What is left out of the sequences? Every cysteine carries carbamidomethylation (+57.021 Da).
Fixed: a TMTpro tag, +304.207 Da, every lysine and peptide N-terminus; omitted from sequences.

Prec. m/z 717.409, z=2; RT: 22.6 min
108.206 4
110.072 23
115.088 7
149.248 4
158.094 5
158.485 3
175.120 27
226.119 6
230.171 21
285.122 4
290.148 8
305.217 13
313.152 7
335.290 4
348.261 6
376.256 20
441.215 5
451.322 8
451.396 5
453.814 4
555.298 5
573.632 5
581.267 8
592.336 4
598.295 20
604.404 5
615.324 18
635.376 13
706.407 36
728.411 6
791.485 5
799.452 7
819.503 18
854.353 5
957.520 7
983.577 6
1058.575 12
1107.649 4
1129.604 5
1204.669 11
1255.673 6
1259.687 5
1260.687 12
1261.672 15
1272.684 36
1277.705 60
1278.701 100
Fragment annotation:
- 175.120: y_1+
- 615.324: y_5+
- 728.411: y_6+
- 799.452: y_7+
- 957.520: y_9+
- 1058.575: y_10+
- 376.256: b_1+
- 635.376: b_4+
- 706.407: b_5+
- 819.503: b_6+
- 1259.687: b_10+
- 158.094: y_1-NH3+
- 598.295: y_5-NH3+
- 348.261: a_1+
- 313.152: internal PQS
- 441.215: internal PQSQ
- 305.217: tag ion
Proposed sequence: ATSAALPQSQR
Estimated confidence: 0.99
Modifications: only the fixed ones
Monoisotopic mass: 1432.7959 Da
Share of listed intensity explained: 36%
Bond coverage: 6 of 10
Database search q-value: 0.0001
Protein match: FERM domain-containing protein 4A (Frmd4a, Q8BIE6)
Precursor neutral mass: 1432.803 Da

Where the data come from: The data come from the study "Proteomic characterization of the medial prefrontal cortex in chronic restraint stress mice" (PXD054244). Sample origin: Mus musculus. Conditions of this sample: material: medial prefrontal cortex. For digestion, trypsin was used. Acquired on Orbitrap Fusion Lumos.